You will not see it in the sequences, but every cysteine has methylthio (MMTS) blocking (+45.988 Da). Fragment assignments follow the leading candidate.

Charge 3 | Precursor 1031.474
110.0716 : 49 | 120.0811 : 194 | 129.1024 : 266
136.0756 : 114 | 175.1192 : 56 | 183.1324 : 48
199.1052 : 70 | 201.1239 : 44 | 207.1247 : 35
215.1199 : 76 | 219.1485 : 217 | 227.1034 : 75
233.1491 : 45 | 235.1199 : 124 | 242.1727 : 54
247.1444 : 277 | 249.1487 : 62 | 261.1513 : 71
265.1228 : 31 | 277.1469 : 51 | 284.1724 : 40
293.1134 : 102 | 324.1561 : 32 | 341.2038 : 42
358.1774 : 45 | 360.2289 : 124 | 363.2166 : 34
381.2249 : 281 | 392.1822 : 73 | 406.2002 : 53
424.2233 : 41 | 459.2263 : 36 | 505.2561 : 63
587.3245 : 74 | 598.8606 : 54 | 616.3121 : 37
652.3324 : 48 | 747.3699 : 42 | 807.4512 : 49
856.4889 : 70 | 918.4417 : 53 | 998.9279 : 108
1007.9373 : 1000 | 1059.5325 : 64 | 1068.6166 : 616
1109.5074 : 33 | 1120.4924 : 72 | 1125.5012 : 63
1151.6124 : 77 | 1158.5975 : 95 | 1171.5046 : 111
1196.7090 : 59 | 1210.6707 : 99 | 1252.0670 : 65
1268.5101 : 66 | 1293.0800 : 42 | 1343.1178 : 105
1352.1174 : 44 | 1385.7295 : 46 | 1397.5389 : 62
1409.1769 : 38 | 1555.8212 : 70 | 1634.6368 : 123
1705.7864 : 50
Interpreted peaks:
m/z 110.0716: Imm-H
m/z 120.0811: Imm-F
m/z 129.1024: y1-H2O
m/z 136.0756: Imm-Y
m/z 201.1239: int VT
m/z 207.1247: int PH-CO
m/z 219.1485: a2
m/z 227.1034: int PE
m/z 235.1199: int PH
m/z 247.1444: b2
m/z 284.1724: y2
m/z 293.1134: int YE
m/z 324.1561: int PEP
m/z 358.1774: int PPY
m/z 360.2289: b3
m/z 363.2166: y3-H2O
m/z 381.2249: y3
m/z 392.1822: int YEV
m/z 406.2002: int LYE
m/z 424.2233: int FLY
m/z 652.3324: b5
m/z 747.3699: int PPYFLE
m/z 918.4417: y8
m/z 998.9279: y17-H2O(2+)
m/z 1007.9373: y17(2+)
m/z 1171.5046: y20(2+)
m/z 1268.5101: y11
m/z 1397.5389: y12
Possible identities:
#1 VFLYEVTPEPPYFLECNSFTSSDPHK: 90%
Bond coverage: 10 of 25
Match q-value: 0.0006
Residues the ladder does not order: V1-F2, Y4-E5, T7-E9, P10-L14, C16-S18, F19-D23, H25-K26

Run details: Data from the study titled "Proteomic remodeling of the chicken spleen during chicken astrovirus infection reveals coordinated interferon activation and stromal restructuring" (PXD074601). The sample was sourced from Gallus gallus. Sample details: strain: specific-pathogen-free White Leghorn; material: spleen; time: 4 days post-infection. Enzyme used for proteolysis: trypsin. MS/MS acquired on Q Exactive.